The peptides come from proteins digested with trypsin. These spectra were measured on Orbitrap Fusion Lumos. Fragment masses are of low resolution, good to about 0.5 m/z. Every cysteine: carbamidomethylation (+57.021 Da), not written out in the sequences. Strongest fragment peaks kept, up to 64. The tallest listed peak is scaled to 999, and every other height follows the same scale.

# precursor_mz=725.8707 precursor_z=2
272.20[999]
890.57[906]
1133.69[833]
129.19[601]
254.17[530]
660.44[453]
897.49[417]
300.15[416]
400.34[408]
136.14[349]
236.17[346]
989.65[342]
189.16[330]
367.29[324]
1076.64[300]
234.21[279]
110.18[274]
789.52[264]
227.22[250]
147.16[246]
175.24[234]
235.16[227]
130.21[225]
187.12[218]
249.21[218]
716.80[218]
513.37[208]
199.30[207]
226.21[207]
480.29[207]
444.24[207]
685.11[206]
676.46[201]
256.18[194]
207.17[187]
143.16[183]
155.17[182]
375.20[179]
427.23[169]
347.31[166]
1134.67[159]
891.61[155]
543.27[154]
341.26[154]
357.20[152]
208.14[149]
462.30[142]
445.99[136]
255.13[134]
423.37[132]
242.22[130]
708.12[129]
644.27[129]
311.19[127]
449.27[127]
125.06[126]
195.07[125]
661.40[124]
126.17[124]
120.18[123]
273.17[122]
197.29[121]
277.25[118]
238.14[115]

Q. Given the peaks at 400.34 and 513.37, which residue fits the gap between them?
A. They sit 113.03 apart, and that matches leucine or isoleucine (L/I) (residue mass 113.08).

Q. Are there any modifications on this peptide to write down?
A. Yes, the peptide bears acetylation on the N-terminus and oxidation on M1.

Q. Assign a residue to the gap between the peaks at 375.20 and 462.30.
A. Observed 87.10, residue mass 87.03, matched to serine (S).

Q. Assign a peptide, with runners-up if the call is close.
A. (ac)-M(ox)QGSVTEFLKPR
Probability correct: 0.99
Competing matches: none close

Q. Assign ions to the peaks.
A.
m/z 120.18: immonium F
m/z 175.24: y1
m/z 254.17: y2-18
m/z 272.20: y2
m/z 300.15: b2-18
m/z 347.31: a3
m/z 357.20: b3-18
m/z 375.20: b3
m/z 400.34: y3
m/z 444.24: b4-18
m/z 445.99: y7(2+)
m/z 462.30: b4
m/z 513.37: y4
m/z 543.27: b5-18
m/z 644.27: b6-18
m/z 660.44: y5
m/z 661.40: y5 isotope
m/z 716.80: precursor-18(2+)
m/z 789.52: y6
m/z 890.57: y7
m/z 891.61: y7 isotope
m/z 989.65: y8
m/z 1076.64: y9
m/z 1133.69: y10
m/z 1134.67: y10 isotope

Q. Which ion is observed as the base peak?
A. The annotation at m/z 272.20 is y2, which stands for the last 2 residues (PR), charge 1+.

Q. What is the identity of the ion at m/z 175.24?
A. m/z 175.24 is assigned as y1, that is, the last residue (R), charge 1+.

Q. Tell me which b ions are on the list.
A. b3 and b4.